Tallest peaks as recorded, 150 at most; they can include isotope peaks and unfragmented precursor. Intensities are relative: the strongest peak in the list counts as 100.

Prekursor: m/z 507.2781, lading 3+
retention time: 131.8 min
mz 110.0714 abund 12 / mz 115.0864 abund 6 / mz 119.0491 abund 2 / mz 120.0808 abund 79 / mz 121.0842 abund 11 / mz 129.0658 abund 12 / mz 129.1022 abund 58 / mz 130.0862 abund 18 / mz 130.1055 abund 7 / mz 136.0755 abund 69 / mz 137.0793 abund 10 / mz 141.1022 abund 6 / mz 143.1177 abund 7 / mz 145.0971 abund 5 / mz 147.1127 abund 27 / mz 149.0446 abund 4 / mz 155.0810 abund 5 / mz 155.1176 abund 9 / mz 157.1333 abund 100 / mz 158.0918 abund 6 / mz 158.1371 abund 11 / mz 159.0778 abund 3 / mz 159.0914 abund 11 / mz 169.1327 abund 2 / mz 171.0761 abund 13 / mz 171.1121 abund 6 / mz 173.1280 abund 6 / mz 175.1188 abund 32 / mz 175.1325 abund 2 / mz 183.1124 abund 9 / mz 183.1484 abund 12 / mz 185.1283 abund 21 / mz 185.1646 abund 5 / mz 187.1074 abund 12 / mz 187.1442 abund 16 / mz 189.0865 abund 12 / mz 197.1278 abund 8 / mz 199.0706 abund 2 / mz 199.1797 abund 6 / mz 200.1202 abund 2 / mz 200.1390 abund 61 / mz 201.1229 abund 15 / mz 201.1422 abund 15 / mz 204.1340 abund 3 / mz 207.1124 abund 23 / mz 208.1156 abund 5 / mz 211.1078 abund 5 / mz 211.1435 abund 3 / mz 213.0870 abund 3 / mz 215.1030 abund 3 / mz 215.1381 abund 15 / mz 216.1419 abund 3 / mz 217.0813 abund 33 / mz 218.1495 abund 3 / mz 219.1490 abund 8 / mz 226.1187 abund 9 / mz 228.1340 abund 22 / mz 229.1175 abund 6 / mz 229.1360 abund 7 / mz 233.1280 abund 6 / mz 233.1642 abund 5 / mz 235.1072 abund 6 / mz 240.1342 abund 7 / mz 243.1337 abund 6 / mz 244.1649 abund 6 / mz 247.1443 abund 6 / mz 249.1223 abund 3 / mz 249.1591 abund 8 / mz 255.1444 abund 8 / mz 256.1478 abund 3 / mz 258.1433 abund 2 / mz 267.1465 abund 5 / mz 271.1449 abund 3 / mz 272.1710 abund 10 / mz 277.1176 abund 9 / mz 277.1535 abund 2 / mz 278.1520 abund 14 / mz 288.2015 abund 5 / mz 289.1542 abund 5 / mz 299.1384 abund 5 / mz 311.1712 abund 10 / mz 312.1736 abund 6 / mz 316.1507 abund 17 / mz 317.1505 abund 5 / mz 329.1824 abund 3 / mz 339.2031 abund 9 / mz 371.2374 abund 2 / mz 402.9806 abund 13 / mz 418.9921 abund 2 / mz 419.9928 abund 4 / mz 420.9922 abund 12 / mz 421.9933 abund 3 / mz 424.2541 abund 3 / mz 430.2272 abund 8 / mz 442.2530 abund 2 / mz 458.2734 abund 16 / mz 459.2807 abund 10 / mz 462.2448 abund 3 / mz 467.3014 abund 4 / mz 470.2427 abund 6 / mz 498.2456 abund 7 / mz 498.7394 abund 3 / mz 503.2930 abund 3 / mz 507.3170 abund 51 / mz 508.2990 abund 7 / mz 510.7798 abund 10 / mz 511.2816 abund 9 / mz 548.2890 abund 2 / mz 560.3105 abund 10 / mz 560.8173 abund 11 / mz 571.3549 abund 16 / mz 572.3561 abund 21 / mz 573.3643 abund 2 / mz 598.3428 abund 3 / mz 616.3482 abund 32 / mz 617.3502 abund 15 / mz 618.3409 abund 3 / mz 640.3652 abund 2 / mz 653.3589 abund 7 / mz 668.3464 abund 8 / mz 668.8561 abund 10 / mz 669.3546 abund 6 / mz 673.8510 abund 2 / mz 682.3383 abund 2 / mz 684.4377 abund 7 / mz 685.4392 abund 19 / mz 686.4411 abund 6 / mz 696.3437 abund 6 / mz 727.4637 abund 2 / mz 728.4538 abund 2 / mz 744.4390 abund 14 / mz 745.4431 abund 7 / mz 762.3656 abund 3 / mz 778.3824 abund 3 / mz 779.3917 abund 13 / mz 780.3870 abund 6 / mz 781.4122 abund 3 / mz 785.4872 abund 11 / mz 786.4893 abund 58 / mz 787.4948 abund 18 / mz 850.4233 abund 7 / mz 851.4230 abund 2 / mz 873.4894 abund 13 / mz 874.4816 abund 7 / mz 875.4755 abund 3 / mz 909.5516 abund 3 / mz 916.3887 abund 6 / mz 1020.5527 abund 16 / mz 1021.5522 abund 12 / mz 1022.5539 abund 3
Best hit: ALTDVFEKPQLMK, firm
Calculated mass: 1518.8116 Da | Mass error: +0.6 ppm | Matched intensity: 33% | Backbone bonds with an ion: 8 of 12 | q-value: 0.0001 | Precursor neutral mass: 1518.812 Da | Residues the ladder does not order: A1-L2, T3-D4, P9-L11
Identified fragments:
y1 147.1127
y2 278.1520
y5 616.3482
y6 744.4390
y7 873.4894
y8 1020.5527
y8++ 510.7798
y9++ 560.3105
y11++ 668.3464
b2 185.1283
y1-H2O 129.1022
y1-NH3 130.0862
a2 157.1333
int TDV 316.1507
int PQL 339.2031
int PQLM 470.2427
Imm-F 120.0808
Imm-F isotope 121.0842
y1-H2O isotope 130.1055
a2 isotope 158.1371
int TDV isotope 317.1505
y8++ isotope 511.2816
y9++ isotope 560.8173
y5 isotope 617.3502
y6 isotope 745.4431
y8 isotope 1021.5522
y8 2nd isotope 1022.5539

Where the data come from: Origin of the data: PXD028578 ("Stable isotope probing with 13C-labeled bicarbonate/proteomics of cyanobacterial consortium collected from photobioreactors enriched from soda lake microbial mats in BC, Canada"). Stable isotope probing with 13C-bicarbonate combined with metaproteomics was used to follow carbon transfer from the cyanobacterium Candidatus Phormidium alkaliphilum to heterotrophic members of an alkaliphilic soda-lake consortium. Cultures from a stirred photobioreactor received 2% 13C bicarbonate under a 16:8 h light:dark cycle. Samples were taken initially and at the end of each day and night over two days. Conditions of this sample: organism: cyanobacterial consortium (Candidatus Phormidium alkaliphilum with heterotrophic bacteria); material: cell pellet; treatment: 13C-bicarbonate (2% 13C); setting: stirred photobioreactor, 16:8 h light:dark. Proteins were proteolysed with trypsin. The peptide ions were fragmented by HCD; the mass spectrometer was Q Exactive.